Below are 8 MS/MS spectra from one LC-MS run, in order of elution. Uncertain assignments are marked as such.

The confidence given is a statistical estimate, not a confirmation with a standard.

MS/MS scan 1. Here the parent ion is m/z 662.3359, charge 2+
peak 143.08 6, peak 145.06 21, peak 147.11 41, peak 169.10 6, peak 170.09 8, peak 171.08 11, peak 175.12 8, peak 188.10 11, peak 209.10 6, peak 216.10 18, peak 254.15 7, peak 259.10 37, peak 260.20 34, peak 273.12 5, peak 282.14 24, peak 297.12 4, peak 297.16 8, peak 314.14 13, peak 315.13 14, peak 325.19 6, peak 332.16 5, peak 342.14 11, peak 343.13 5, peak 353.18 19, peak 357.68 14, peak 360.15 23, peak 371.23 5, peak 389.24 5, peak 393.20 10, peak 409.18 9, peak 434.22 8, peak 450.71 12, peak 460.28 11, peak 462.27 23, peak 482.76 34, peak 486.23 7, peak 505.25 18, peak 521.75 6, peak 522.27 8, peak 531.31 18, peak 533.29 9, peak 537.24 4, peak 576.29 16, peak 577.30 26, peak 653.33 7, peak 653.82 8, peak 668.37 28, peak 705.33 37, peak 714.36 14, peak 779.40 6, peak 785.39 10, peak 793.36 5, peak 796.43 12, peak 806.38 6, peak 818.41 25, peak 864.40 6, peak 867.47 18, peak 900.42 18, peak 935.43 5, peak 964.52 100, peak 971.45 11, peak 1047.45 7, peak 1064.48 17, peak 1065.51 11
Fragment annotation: y1 (147.11); y2 (260.20); y3 (389.24); y4 (460.28); y5 (531.31); y6 (668.37); y7 (796.43); y8 (867.47); y9 (964.52); y9^2 (482.76); y10^2 (533.29); b2 (145.06); b3 (259.10); b4 (360.15); b8 (793.36); b9 (864.40); b10 (935.43); b11 (1064.48); y3-18 (371.23); y7-17 (779.40); b4-18 (342.14); b4-17 (343.13); b11-17 (1047.45); a4 (332.16); precursor-18^2 (653.33); precursor-17^2 (653.82); AA internal (143.08); PA internal (169.10); NT-28 internal (188.10); HA internal (209.10); NT internal (216.10); GNT internal (273.12); PAQ internal (297.16); HAAE internal (409.18); PAQH internal (434.22); PAQHA internal (505.25); PAQHAA internal (576.29)
Sequence: SGNTPAQHAAEIK
Reliability: almost certain, 99%
Not ruled out: none

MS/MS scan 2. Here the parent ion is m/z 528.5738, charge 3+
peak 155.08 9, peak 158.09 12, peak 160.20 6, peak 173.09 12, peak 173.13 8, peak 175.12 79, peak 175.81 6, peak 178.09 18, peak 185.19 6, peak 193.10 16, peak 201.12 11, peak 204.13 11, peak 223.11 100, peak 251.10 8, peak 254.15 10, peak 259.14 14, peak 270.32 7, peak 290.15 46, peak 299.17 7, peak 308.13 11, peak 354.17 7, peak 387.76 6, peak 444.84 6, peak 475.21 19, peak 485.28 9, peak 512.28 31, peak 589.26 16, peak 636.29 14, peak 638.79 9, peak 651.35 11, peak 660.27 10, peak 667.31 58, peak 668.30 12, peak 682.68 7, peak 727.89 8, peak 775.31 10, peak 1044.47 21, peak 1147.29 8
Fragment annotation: y1 (175.12); y2 (290.15); y7^2 (475.21); y9^2 (589.26); y10^2 (638.79); y11^2 (667.31); b2 (251.10); b3 (308.13); y1-17 (158.09); a2 (223.11)
Sequence: SYGVIDGREW[Oxidation]DDR
Reliability: more likely than not, 70%
Not ruled out: other, less likely, 30%

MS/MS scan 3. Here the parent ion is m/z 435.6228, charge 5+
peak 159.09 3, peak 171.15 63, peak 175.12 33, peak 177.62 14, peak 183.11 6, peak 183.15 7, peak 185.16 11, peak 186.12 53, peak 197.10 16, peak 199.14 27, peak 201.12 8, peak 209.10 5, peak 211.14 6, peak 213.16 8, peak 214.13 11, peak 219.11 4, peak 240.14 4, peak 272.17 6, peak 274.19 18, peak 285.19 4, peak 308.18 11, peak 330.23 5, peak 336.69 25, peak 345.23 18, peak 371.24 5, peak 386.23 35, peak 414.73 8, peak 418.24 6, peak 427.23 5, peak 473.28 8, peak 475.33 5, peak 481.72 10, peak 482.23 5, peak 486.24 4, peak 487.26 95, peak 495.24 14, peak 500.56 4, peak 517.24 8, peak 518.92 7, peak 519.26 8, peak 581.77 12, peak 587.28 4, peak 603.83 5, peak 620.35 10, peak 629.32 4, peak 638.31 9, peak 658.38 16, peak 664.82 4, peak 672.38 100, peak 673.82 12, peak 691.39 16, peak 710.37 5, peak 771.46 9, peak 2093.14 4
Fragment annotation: y1 (175.12); y2 (274.19); y3 (345.23); y5 (473.28); y6 (620.35); y7 (691.39); y8^2 (414.73); b2 (214.13); b8 (710.37); b10^2 (481.72); b11^2 (517.24); b12^2 (581.77); b13^2 (638.31); b14^2 (673.82); b15^3 (495.24); b16^3 (518.92); b2-17 (197.10); b14-18^2 (664.82); b16^3 iso1 (519.26)
Sequence: GRPAGST[Dehydrated]THDAELAHAFGAAVR
Reliability: less likely, 30%
Not ruled out: GRPAGSTT[Dehydrated]HDAELAHAFGAAVR, less likely, 30%; GRPAGS[Dehydrated]TTHDAELAHAFGAAVR, less likely, 15%; GRPAGSTTHD[Dehydrated]AELAHAFGAAVR, less likely, 15%
The peaks do not settle the modification site.

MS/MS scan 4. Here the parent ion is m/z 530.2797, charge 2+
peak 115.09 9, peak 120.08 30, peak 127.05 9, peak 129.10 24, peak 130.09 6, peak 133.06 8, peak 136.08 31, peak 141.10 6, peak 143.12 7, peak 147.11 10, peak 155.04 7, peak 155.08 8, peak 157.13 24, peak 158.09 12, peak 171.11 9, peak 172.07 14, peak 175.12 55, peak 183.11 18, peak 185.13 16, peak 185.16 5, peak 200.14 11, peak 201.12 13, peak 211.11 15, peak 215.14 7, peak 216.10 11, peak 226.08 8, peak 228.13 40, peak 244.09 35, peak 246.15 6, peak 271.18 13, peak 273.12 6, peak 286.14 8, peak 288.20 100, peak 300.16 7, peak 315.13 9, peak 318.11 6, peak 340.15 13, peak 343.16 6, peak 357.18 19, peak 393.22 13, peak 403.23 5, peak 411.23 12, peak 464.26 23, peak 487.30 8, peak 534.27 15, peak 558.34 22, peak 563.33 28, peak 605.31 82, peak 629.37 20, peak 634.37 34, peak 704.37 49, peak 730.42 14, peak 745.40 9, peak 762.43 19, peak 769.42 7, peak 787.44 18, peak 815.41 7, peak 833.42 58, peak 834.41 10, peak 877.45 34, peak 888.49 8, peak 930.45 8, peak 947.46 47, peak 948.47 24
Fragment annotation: y1 (175.12); y2 (246.15); y4 (487.30); y5 (558.34); y6 (629.37); y7 (730.42); y8 (787.44); y9 (888.49); b2 (172.07); b3 (273.12); y1-17 (158.09); y8-18 (769.42); b2-17 (155.04)
Sequence: GNTGTAAQIAR
Reliability: almost certain, 99%
Not ruled out: none

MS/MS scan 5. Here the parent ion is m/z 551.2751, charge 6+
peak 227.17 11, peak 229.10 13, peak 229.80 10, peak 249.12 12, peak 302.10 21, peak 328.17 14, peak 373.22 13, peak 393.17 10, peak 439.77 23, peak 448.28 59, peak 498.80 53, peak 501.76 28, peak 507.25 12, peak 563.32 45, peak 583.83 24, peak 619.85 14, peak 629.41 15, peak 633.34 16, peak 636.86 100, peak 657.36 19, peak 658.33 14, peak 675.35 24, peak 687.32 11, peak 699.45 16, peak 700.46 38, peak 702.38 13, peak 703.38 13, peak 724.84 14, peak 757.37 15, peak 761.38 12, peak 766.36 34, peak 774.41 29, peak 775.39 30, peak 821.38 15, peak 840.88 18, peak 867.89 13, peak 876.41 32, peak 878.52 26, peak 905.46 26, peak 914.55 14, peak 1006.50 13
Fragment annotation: y3 (373.22); y8^2 (448.28); y9^2 (498.80); y10^2 (563.32); y11^2 (636.86); y12^2 (702.38); b14^2 (724.84); b17^2 (876.41); y8-17 (878.52); y8-17^2 (439.77); b15-18^2 (766.36); b17-17^2 (867.89)
Sequence: ASASDTSKPHHITDTMAFMFETPGVIRPTR as its M+1 isotope
Reliability: highly likely, 90%
Not ruled out: none

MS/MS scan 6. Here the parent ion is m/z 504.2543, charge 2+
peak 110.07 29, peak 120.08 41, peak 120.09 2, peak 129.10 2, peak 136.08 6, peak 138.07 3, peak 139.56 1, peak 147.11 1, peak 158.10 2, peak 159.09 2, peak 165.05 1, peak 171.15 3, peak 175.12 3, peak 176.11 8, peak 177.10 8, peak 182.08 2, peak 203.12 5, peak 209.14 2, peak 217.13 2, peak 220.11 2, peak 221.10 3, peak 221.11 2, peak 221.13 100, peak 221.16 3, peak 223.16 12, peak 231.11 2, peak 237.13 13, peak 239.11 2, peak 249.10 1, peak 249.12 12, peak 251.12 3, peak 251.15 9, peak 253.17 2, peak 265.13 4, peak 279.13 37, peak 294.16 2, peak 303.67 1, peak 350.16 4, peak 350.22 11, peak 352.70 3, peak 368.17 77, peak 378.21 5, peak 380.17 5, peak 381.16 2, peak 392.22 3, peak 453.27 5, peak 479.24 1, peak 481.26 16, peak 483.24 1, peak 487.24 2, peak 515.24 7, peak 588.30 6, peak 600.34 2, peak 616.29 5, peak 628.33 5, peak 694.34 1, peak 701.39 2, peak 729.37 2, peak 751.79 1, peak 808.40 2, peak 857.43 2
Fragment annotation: y1 (182.08); y2 (279.13); y3 (392.22); b2 (249.12); b3 (380.17); b4 (479.24); b5 (616.29); b6 (729.37); b2-18 (231.11); a2 (221.13); a5 (588.30); VH-28 internal (209.14); HI-28 internal (223.16); VH internal (237.13); HI internal (251.15); VHI internal (350.22); MVH internal (368.17); MVHI internal (481.26); FMVH internal (515.24); immonium H (110.07); immonium F (120.08); immonium Y (136.08)
Sequence: TFMVHIPY
Reliability: almost certain, 98%
Not ruled out: none

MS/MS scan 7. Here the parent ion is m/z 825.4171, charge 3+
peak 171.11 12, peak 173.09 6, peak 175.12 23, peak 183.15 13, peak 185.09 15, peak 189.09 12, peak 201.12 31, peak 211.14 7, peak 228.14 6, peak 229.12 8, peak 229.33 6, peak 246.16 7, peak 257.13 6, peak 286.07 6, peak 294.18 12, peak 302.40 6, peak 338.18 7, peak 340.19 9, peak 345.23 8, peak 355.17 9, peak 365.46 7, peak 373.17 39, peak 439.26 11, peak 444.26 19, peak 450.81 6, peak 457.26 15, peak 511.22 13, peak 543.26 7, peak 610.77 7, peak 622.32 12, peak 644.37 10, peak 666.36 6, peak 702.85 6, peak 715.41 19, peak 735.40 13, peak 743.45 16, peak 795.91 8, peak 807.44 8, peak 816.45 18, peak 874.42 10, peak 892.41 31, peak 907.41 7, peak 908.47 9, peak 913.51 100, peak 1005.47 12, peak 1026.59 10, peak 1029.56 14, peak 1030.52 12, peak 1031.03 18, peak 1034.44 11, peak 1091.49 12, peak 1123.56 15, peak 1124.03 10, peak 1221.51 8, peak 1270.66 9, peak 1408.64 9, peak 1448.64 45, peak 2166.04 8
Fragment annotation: none
Sequence: not identified

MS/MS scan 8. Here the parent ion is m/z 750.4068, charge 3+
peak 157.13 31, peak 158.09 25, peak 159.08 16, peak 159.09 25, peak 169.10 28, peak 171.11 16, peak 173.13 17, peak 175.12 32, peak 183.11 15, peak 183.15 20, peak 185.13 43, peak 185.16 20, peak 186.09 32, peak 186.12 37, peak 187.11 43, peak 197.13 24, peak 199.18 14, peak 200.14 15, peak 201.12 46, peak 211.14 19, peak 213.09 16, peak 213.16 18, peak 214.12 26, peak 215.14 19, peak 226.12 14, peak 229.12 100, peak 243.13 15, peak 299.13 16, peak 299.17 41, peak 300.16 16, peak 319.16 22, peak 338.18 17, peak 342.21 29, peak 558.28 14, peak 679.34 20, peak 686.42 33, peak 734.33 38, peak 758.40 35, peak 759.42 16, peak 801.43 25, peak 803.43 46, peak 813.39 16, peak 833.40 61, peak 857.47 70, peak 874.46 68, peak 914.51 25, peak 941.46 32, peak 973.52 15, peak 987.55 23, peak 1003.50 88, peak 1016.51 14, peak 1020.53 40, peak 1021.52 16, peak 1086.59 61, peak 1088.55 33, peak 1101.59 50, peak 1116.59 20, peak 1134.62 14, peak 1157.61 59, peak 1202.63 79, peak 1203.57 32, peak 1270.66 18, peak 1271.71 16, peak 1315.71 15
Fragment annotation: y3 (319.16); y7 (734.33); y8 (833.40); y10 (1003.50); y11 (1116.59); b2 (201.12); b7 (758.40); b8 (857.47); b9 (1020.53); b2-18 (183.11); a2 (173.13)
Sequence: VTTDK[Carbamidomethyl]GVVYLLGIVTNAEGDK
Reliability: about even, 40%
Not ruled out: other, about even, 60%

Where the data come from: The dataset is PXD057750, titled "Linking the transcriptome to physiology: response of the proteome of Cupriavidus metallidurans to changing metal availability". The analysed material came from Cupriavidus metallidurans CH34. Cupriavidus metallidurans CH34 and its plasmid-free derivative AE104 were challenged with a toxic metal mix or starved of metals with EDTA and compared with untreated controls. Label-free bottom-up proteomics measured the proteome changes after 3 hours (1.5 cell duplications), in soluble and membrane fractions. Sample details: medium: Tris-buffered mineral salt medium with sodium gluconate. Proteolysis was carried out with trypsin. Data were collected with HCD fragmentation on Orbitrap Exploris 480.